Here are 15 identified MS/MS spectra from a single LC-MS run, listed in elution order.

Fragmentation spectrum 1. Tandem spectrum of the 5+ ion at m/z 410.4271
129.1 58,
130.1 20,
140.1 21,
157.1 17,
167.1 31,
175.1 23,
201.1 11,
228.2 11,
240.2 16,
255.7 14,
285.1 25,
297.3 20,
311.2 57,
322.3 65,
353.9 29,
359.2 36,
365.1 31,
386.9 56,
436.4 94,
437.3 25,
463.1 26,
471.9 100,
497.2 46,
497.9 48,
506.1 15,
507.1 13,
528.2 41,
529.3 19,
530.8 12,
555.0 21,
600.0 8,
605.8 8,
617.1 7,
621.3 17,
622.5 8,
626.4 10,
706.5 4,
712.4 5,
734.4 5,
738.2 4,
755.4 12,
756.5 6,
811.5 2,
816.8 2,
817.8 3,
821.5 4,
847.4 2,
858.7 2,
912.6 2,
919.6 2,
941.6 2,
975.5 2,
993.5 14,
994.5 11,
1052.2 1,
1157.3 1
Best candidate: ARHQQLSGDLAVEKRPSR
Conf.: very strong
Could also be: none
Molecular formula: C85H146N32O27
Bond coverage: 12 of 17
What each peak is: y1-H2O 157.1 | y1 175.1 | b2 228.2 | b5++ 311.2 | y5++ 322.3 | y3 359.2 | b3 365.1 | y6++ 386.9 | y7++ 436.4 | y8++ 471.9 | b9++ 497.2 | y9++ 528.2 | b5 621.3 | b5 13C 622.5 | y5-NH3 626.4 | b6 734.4 | y6-NH3 755.4 | y6-NH3 13C 756.5 | b7 821.5 | b9-H2O 975.5 | b9 993.5 | b9 13C 994.5

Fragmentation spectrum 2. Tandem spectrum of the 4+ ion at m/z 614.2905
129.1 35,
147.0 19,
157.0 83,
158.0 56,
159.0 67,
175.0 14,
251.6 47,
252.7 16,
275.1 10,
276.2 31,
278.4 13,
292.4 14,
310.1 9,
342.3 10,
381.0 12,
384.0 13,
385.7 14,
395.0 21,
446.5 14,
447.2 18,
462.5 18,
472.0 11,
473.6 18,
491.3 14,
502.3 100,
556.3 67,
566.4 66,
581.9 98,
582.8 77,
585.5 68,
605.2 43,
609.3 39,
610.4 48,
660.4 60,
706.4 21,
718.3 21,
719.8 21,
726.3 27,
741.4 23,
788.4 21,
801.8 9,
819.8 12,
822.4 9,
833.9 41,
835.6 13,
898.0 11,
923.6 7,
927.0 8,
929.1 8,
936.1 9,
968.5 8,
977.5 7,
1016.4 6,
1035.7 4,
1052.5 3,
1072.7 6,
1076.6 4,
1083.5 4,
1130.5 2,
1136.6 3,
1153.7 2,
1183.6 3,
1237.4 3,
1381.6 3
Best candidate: GHDHHPLGTKEGVDGEQSAPETR
Conf.: strong
Could also be: none
Molecular formula: C101H156N34O38
Bond coverage: 10 of 22
What each peak is: y1-H2O 157.0 | y1 175.0 | y4++ 251.6 | y2 276.2 | b3 310.1 | y7++ 395.0 | b4 447.2 | y4 502.3 | b11++ 605.2 | y6 660.4 | y7 788.4 | b16++ 833.9 | b17++ 898.0 | y18-H2O++ 927.0 | y18++ 936.1 | b20-H2O++ 1016.4 | a10 1052.5 | y21++ 1130.5

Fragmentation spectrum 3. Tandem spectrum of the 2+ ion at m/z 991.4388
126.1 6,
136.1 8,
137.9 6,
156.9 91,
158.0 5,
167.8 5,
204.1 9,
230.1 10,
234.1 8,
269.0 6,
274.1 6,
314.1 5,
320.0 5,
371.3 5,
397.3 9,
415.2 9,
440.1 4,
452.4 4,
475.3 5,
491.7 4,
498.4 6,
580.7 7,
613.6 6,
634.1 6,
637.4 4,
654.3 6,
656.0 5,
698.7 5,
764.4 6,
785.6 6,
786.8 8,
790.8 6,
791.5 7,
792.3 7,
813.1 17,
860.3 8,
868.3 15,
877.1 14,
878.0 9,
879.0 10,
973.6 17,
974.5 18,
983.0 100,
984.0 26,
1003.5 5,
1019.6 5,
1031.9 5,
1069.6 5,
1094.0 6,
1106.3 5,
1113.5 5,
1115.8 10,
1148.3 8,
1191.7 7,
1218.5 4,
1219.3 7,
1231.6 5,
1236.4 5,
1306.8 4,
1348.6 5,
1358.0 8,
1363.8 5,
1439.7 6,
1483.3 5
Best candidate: QTTGSGSSQELDHEQYSK
Conf.: very strong
Could also be: none
Molecular formula: C80H124N24O35
Bond coverage: 9 of 17
What each peak is: Y immonium 136.1 | b2 230.1 | y2 234.1 | b3-NH3 314.1 | b4-NH3 371.3 | y3 397.3 | b5 475.3 | y5-NH3 637.4 | y5 654.3 | y6 791.5 | y16++ 877.1 | y8 1019.6 | y9 1148.3 | b12 1191.7 | y11 1363.8 | b14-H2O 1439.7

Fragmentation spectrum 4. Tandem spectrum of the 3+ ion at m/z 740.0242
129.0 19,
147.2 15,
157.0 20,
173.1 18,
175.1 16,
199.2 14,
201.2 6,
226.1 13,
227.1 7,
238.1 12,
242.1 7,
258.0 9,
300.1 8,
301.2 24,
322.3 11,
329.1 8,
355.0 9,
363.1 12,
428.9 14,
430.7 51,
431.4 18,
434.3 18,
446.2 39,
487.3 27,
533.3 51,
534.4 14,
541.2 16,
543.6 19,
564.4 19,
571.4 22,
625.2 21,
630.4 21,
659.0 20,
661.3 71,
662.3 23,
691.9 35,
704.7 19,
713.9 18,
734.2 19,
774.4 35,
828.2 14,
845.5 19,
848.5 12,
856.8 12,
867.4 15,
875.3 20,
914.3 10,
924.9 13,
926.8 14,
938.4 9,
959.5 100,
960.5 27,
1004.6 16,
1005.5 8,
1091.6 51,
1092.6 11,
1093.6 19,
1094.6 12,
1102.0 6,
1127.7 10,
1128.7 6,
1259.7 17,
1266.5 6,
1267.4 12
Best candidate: KEASSPSSANPASETLQSPSSR
Conf.: very strong
Could also be: none
Molecular formula: C89H148N28O38
Bond coverage: 9 of 21
What each peak is: y1 175.1 | a3 301.2 | b3 329.1 | y4 446.2 | y5 533.3 | y5 13C 534.4 | b12++ 564.4 | y12++ 630.4 | y6 661.3 | y6 13C 662.3 | b15-H2O++ or y14-H2O++ 713.9 | parent-H2O+++ 734.2 | y7 or b8 774.4 | b9 845.5 | b10 959.5 | b10 13C 960.5 | y9 1004.6 | y9 13C 1005.5 | y10 1091.6 | y10 13C 1092.6 | b12 1127.7 | b12 13C 1128.7 | y12 1259.7

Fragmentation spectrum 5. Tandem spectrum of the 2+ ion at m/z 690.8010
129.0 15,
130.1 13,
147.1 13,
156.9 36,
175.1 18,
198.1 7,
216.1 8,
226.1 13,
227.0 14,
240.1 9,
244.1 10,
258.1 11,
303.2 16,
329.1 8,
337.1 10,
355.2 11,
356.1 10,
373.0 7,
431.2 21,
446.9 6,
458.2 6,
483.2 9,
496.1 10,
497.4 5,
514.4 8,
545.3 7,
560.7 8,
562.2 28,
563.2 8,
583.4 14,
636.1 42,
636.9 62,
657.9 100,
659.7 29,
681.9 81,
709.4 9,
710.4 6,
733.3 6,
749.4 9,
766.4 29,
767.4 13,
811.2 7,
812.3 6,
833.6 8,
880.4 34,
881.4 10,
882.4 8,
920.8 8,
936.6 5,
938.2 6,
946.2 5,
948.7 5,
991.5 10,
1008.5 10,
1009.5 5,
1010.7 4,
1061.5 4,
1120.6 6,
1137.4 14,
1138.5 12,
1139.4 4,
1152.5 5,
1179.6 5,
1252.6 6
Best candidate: QDEQNGFMQQR
Conf.: very strong
Could also be: none
Molecular formula: C55H85N19O21S
Bond coverage: 10 of 10
What each peak is: y1 175.1 | a2 216.1 | b2-H2O 226.1 | b2-NH3 227.0 | b2 244.1 | y2 303.2 | b3-H2O 355.2 | y3 431.2 | b4-H2O 483.2 | y4-NH3 545.3 | y4 562.2 | y4 13C 563.2 | parent-H2O++ 681.9 | y5 709.4 | y6-NH3 749.4 | y6 766.4 | y6 13C 767.4 | y7 880.4 | y7 13C 881.4 | y8-NH3 991.5 | y8 1008.5 | y8 13C 1009.5 | b9-NH3 1061.5 | y9-NH3 1120.6 | y9 1137.4 | y9 13C 1138.5 | y10 1252.6

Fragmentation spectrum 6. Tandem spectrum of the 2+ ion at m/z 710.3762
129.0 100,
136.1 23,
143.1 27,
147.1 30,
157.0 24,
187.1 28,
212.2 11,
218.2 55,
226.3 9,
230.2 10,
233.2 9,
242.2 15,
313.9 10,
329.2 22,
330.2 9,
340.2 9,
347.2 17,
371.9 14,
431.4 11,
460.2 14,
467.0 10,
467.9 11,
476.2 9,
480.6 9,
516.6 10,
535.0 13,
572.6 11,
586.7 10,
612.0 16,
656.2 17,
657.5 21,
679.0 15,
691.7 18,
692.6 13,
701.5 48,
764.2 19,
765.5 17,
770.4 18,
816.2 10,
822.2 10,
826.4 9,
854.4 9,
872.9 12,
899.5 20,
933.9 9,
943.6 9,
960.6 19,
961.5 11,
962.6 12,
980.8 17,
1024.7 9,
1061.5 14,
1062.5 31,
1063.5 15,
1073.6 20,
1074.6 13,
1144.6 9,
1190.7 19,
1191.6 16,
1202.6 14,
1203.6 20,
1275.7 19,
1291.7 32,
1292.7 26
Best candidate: KTQYENPVLEAK
Conf.: very strong
Could also be: none
Molecular formula: C63H102N16O21
Bond coverage: 10 of 11
What each peak is: y1-H2O 129.0 | Y immonium 136.1 | y1 147.1 | b2-H2O 212.2 | y2 218.2 | b2 230.2 | y3-H2O or y6++ 329.2 | b3-H2O 340.2 | y3 347.2 | y4 460.2 | parent-H2O++ 701.5 | b6 764.2 | y7 770.4 | y8 899.5 | b8 960.6 | b8 13C 961.5 | y9 1062.5 | y9 13C 1063.5 | b9 1073.6 | b9 13C 1074.6 | y10 1190.7 | y10 13C 1191.6 | b10 1202.6 | y11 1291.7 | y11 13C 1292.7

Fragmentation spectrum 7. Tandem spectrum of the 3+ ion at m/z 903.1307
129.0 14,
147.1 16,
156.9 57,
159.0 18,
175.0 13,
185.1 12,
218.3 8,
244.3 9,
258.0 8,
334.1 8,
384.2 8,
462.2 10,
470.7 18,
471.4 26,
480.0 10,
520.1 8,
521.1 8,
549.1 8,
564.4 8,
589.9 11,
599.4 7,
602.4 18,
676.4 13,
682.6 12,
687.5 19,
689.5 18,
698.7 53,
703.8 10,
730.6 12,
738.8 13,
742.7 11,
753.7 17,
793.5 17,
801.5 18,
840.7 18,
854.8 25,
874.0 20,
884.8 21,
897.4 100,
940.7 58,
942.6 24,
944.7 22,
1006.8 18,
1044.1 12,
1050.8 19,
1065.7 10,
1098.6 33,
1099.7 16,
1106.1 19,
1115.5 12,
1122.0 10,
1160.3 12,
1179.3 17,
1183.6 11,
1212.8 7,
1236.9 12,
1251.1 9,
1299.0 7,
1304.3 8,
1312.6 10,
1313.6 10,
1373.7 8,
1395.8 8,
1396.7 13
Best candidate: STYQESKEANSSPSLGTPLKSPSLAK
Conf.: very strong
Could also be: none
Molecular formula: C116H191N31O43
Bond coverage: 13 of 25
What each peak is: y1-H2O 129.0 | y1 147.1 | y2 218.3 | y5++ 258.0 | b3-H2O 334.1 | b4-H2O 462.2 | b4 480.0 | y6 602.4 | y14-H2O++ 689.5 | y14++ 698.7 | y7 730.6 | y24+++ 840.7 | b25+++ 854.8 | b17++ 884.8 | parent-H2O+++ 897.4 | y9 940.7 | y19++ 942.6 | y20++ 1006.8 | y11 1098.6 | y11 13C 1099.7 | y13 1299.0 | b12 1312.6 | y14 1395.8

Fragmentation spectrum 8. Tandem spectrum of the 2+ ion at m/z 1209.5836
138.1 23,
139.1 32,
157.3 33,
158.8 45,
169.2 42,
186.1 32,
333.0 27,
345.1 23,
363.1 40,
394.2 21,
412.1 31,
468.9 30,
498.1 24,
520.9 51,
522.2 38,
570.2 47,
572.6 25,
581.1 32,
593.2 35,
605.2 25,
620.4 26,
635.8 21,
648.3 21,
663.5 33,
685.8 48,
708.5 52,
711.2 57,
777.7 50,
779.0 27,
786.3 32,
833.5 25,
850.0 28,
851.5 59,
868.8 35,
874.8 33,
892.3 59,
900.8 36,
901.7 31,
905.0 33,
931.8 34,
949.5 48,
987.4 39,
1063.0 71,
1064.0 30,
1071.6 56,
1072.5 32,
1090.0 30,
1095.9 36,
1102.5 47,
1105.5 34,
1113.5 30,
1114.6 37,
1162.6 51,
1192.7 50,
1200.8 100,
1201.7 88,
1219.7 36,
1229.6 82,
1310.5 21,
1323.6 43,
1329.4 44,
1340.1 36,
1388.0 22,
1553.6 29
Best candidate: RNWISENQEAQNQVTVSASEK
Conf.: strong
Could also be: none
Molecular formula: C100H160N32O38
Bond coverage: 5 of 20
What each peak is: W immonium 158.8 | y3-H2O 345.1 | y3 363.1 | y5 520.9 | b4 570.2 | y6 620.4 | b6 786.3 | b16++ 949.5 | parent-H2O++ 1200.8

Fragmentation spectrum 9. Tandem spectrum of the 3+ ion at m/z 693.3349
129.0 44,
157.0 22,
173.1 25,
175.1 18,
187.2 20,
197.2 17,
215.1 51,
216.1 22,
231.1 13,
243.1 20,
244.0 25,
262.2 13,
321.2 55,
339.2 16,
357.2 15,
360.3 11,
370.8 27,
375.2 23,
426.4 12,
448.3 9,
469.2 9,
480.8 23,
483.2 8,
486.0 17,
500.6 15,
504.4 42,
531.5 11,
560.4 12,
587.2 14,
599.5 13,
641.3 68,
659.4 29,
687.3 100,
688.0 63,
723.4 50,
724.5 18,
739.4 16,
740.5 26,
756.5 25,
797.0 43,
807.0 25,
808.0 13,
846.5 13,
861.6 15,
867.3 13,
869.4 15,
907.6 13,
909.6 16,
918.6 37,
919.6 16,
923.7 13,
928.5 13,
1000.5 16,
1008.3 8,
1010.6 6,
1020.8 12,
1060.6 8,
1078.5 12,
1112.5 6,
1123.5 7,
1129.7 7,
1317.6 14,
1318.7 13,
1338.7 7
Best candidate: ELNEFKSTEMEVHELSR
Conf.: very strong
Could also be: none
Molecular formula: C88H140N24O32S
Bond coverage: 14 of 16
What each peak is: y1 175.1 | a2 215.1 | b2 243.1 | y2 262.2 | y5++ 321.2 | b3-H2O 339.2 | b3 357.2 | y6++ 370.8 | y3 375.2 | b4-NH3 469.2 | y8++ 500.6 | y4 504.4 | y5 641.3 | y11++ 659.4 | parent-H2O+++ 687.3 | y12++ 723.4 | y6 740.5 | y13++ 797.0 | y14++ 861.6 | y7 869.4 | y15++ 918.6 | y8 1000.5 | b9 1078.5 | y9-NH3 1112.5 | y9 1129.7 | y11 1317.6 | y11 13C 1318.7 | b11 1338.7

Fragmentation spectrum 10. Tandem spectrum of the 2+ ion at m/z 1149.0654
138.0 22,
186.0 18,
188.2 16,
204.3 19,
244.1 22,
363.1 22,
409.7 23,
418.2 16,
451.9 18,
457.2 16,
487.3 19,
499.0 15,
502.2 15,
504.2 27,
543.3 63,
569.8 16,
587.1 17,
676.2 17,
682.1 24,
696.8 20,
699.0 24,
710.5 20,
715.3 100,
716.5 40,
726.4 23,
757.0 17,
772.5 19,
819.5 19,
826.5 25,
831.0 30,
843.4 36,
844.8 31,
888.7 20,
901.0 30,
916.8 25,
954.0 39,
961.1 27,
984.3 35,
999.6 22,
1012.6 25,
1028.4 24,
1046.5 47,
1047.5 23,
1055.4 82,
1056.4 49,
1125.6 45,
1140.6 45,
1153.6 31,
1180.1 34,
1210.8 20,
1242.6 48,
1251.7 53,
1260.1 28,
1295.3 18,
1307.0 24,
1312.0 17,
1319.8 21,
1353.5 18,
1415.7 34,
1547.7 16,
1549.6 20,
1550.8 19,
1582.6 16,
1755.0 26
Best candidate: KQSGAAPFGAMPVPDQPPSASEK
Conf.: strong
Could also be: none
Molecular formula: C100H157N27O33S
Bond coverage: 6 of 22
What each peak is: y3 363.1 | y5-NH3 504.2 | b6 543.3 | y7 715.3 | y7 13C 716.5 | b9-H2O 826.5 | y8 843.4 | b11-H2O 1028.4 | b11 1046.5 | b11 13C 1047.5 | y10 1055.4 | y10 13C 1056.4 | b12-H2O 1125.6 | b13 1242.6 | y12 1251.7 | b16 1582.6 | y17 1755.0

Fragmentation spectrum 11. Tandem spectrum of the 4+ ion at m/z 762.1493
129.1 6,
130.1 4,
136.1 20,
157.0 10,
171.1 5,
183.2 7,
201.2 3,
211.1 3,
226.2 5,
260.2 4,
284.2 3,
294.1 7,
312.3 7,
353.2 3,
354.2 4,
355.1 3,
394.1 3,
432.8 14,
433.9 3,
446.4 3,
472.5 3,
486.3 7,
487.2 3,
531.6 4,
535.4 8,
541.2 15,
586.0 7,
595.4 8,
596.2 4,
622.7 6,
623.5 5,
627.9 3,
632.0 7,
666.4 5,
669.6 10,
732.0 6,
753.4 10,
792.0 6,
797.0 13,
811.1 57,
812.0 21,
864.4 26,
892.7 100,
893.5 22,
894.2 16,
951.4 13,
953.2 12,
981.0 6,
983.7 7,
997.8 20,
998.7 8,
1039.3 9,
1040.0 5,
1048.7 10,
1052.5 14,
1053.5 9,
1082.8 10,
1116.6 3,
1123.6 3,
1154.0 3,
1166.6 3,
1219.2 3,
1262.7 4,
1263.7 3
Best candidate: RPPSLVHRPPSLPGEYPLTSPTMAMASR
Conf.: strong
Could also be: none
Molecular formula: C134H217N39O38S2
Bond coverage: 9 of 27
What each peak is: a1 129.1 | Y immonium 136.1 | y1-H2O 157.0 | a2 226.2 | y8++ 432.8 | b8++ 472.5 | y5 535.4 | b15+++ 541.2 | b16+++ 595.4 | y12++ 632.0 | y6 666.4 | b12++ 669.6 | b15++ 811.1 | y8 864.4 | b16++ 892.7 | y9 951.4 | b18++ 997.8 | b19-H2O++ 1039.3 | y10 1052.5 | y10 13C 1053.5 | b20-H2O++ 1082.8 | y12 1262.7 | y12 13C 1263.7

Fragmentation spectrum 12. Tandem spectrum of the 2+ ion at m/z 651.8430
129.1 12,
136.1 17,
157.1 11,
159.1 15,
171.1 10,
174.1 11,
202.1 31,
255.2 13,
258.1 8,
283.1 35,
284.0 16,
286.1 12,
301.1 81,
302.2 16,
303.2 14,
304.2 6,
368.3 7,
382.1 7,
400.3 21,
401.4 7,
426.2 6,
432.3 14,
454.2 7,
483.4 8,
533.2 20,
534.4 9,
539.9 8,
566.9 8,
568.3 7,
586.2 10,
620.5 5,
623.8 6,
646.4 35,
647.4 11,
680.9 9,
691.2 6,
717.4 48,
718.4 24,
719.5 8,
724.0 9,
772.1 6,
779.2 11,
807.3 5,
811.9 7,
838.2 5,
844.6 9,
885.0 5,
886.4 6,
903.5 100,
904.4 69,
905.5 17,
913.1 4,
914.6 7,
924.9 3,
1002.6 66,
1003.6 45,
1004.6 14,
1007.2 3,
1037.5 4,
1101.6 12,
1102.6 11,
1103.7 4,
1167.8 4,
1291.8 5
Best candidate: NSVVWALTEQR
Conf.: very strong
Could also be: none
Molecular formula: C57H91N17O18
Bond coverage: 8 of 10
What each peak is: y1-H2O 157.1 | W immonium 159.1 | a2 174.1 | b2 202.1 | b3-H2O 283.1 | y2-NH3 286.1 | b3 301.1 | y2 303.2 | b4-H2O 382.1 | b4 400.3 | b4 13C 401.4 | y3 432.3 | y4 533.2 | y4 13C 534.4 | b5-H2O 568.3 | y5 646.4 | y5 13C 647.4 | y6 717.4 | y6 13C 718.4 | y7-NH3 886.4 | y7 903.5 | y7 13C 904.4 | y8 1002.6 | y8 13C 1003.6 | y9 1101.6

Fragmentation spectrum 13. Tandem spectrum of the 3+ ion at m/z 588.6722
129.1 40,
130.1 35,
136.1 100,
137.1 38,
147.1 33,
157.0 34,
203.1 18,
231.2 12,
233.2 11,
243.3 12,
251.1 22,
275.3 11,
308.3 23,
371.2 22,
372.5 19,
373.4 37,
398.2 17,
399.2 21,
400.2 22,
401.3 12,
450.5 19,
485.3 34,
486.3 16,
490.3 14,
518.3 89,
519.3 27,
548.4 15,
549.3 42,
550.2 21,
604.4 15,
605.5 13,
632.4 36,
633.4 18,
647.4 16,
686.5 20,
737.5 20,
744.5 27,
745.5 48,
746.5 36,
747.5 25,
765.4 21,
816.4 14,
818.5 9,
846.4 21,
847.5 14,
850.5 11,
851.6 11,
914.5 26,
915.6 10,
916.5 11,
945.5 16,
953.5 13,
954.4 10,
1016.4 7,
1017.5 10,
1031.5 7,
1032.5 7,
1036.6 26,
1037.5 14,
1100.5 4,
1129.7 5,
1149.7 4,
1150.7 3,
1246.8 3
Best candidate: RTIFPLGELTKDFVK
Conf.: very strong
Could also be: none
Molecular formula: C83H134N20O22
Bond coverage: 8 of 14
What each peak is: a1 or y1-H2O 129.1 | y1 147.1 | b5++ 308.3 | b3 371.2 | y8++ or y4-H2O 490.3 | b4 518.3 | b4 13C 519.3 | b12++ 686.5 | y6 737.5 | y7 850.5 | b8 914.5 | b8 13C 915.6 | y9 1036.6 | y9 13C 1037.5 | y10 1149.7 | y10 13C 1150.7 | y11 1246.8

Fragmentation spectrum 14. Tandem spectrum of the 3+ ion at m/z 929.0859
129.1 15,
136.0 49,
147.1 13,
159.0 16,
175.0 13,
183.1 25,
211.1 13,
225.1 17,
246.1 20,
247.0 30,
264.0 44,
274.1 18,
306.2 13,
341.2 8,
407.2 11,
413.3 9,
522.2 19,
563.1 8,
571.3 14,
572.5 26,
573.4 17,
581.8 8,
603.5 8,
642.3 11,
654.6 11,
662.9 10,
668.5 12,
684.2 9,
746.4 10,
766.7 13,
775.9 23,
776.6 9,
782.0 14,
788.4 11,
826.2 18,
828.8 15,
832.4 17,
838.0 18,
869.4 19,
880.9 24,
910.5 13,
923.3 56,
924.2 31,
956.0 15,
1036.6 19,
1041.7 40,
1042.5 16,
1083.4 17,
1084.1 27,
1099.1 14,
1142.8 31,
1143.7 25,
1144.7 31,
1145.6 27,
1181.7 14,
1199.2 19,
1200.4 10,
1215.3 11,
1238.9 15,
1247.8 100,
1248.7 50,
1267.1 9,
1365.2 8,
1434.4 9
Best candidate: QYPLSDYRQPQDFDYFTVDMEK
Conf.: very strong
Could also be: none
Molecular formula: C126H177N29O41S
Bond coverage: 11 of 21
What each peak is: y1-H2O 129.1 | Y immonium 136.0 | y1 147.1 | a2 264.0 | b2-H2O 274.1 | y3 407.2 | y4 522.2 | b5-H2O 571.3 | b12++ 746.4 | y20+++ 832.4 | y7 869.4 | parent-H2O+++ 923.3 | y16++ 1041.7 | b17++ 1083.4 | y17++ 1099.1 | y18++ 1142.8 | y19++ 1199.2 | y20++ 1247.8

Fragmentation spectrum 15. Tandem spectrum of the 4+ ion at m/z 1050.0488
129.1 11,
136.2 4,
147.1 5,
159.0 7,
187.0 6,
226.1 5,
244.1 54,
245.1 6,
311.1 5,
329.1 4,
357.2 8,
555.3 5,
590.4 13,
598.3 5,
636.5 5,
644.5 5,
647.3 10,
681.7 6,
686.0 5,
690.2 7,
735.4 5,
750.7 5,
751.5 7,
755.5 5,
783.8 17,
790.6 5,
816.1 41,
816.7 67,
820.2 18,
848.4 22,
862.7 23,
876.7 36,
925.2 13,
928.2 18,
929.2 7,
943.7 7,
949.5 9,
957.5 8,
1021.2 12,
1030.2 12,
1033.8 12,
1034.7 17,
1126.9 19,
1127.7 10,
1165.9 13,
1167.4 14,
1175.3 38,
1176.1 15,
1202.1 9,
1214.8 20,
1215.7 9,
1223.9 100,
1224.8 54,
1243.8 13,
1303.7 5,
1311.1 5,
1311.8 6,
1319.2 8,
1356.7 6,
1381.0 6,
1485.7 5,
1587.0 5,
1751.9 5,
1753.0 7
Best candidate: KVAAETDFSKGLDFEIPPPSPPLNLHELSGPAEGTPLTPK
Conf.: strong
Could also be: none
Molecular formula: C191H298N46O60
Bond coverage: 12 of 39
What each peak is: y1-H2O 129.1 | y1 147.1 | y2-H2O 226.1 | y2 244.1 | y7++ 357.2 | y5 555.3 | y22+++ 751.5 | b14++ 755.5 | y23+++ 783.8 | y24+++ 816.1 | b15++ 820.2 | b8 862.7 | b16++ 876.7 | b17++ 925.2 | b9 949.5 | y20++ 1034.7 | y22++ 1126.9 | y23++ 1175.3 | y24-H2O++ 1214.8 | y24++ 1223.9 | b16 1751.9

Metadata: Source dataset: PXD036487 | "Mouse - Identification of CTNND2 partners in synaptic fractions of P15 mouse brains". The sample analysed here came from Mus musculus. Brain subcellular fractionation gave CHAPS-solubilised synaptic membranes; co-IP used anti-CTNND2 or IgG cross-linked to protein G magnetic beads; on-bead trypsin/LysC digestion; C18 StageTip desalting; LC-MS/MS on an Orbitrap Fusion. Recorded for this sample: strain: Swiss; material: brain synaptic membrane fraction; time: postnatal day 15. Proteins were cut into peptides with trypsin. MS2 spectra: HCD, acquired on Orbitrap Fusion. Fragment m/z values are accurate only to about 0.5.